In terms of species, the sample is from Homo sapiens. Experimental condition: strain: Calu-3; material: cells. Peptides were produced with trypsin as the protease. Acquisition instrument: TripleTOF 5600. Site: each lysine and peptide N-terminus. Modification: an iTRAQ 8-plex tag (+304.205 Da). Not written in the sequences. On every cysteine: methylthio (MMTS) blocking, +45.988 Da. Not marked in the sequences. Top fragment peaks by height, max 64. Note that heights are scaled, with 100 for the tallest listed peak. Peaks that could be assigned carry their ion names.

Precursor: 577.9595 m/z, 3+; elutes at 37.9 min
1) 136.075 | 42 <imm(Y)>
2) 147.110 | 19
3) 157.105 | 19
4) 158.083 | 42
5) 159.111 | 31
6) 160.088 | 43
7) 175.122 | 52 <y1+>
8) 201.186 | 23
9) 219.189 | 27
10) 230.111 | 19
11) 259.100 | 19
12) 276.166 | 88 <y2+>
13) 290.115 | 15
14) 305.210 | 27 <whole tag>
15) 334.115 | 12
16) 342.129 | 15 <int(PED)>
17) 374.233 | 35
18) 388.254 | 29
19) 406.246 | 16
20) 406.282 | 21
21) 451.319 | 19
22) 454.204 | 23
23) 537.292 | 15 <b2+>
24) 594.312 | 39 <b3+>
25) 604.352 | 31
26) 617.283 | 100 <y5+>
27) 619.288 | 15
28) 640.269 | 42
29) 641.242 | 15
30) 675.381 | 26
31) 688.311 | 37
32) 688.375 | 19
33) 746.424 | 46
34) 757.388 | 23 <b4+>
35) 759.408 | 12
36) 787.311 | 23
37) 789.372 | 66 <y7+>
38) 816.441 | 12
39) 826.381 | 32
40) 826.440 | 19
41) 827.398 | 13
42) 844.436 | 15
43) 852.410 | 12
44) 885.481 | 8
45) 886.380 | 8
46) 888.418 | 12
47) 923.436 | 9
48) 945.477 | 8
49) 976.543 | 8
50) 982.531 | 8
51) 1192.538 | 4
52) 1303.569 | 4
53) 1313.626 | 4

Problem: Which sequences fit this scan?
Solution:
1. TMGYSVTAPEDTR	fairly confident

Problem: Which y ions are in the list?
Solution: y1, y2, y5 and y7.

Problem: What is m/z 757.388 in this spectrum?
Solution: What appears at m/z 757.388 is b4+, namely the first 4 residues (TMGY), charge 1+.

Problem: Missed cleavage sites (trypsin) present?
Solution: No missed cleavages.

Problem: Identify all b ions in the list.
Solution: b2, b3 and b4.